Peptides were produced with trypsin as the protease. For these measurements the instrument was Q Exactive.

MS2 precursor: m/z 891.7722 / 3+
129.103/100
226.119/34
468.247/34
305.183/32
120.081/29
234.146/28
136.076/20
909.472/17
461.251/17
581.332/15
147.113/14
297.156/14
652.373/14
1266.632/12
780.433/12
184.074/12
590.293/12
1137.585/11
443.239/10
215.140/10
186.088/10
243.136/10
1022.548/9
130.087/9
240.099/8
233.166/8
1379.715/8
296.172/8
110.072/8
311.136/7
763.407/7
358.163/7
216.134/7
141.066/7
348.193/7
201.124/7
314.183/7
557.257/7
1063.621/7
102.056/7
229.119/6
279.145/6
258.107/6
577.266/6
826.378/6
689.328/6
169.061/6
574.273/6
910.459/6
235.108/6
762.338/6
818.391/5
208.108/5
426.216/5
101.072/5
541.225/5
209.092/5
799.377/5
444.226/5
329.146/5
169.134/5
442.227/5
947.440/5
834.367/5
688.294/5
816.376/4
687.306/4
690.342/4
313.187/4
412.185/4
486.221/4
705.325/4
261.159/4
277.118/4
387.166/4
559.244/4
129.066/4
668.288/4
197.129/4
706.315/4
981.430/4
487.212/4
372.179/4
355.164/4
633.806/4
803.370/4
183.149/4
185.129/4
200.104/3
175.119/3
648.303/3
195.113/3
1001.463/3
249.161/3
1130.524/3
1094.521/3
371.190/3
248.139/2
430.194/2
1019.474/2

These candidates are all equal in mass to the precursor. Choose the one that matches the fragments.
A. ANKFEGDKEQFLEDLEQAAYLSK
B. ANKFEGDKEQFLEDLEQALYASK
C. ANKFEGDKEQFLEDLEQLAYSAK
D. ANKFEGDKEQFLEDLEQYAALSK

It's B: ANKFEGDKEQFLEDLEQALYASK.

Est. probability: 98%
Interpreted peaks: {"immonium Q": 101.072, "immonium E": 102.056, "immonium F": 120.081, "y(1)-18": 129.103, "y(1)-17": 130.087, "immonium Y": 136.076, "y(1)": 147.113, "b(2)-17": 169.061, "internal AL": 185.129, "b(2)": 186.088, "internal QA": 200.104, "internal DL-28": 201.124, "internal LE-28": 215.140, "y(2)-18": 216.134, "internal DL": 229.119, "internal FL-28": 233.166, "y(2)": 234.146, "internal YA": 235.108, "internal EQ-18": 240.099, "internal LE": 243.136, "internal EQ": 258.107, "internal FL": 261.159, "internal FE": 277.118, "b(3)-18": 296.172, "b(3)-17": 297.156, "y(3)": 305.183, "internal EQA-18": 311.136, "internal QAL": 313.187, "b(3)": 314.183, "internal EQA": 329.146, "internal ALY": 348.193, "internal LED": 358.163, "internal EGDK": 430.194, "b(4)-18": 443.239, "b(4)-17": 444.226, "b(4)": 461.251, "y(4)": 468.247, "internal DLEQ": 486.221, "b(10)^2": 574.273, "y(5)": 581.332, "b(5)": 590.293, "y(11)^2": 633.806, "y(6)": 652.373, "b(7)": 762.338, "y(7)-17": 763.407, "y(7)": 780.433, "b(14)^2": 826.378, "y(8)": 909.472, "b(16)^2": 947.440, "b(9)-18": 1001.463, "b(9)": 1019.474, "y(9)": 1022.548, "b(19)-18^2": 1094.521, "b(10)-17": 1130.524, "y(10)": 1137.585, "y(11)": 1266.632, "y(12)": 1379.715}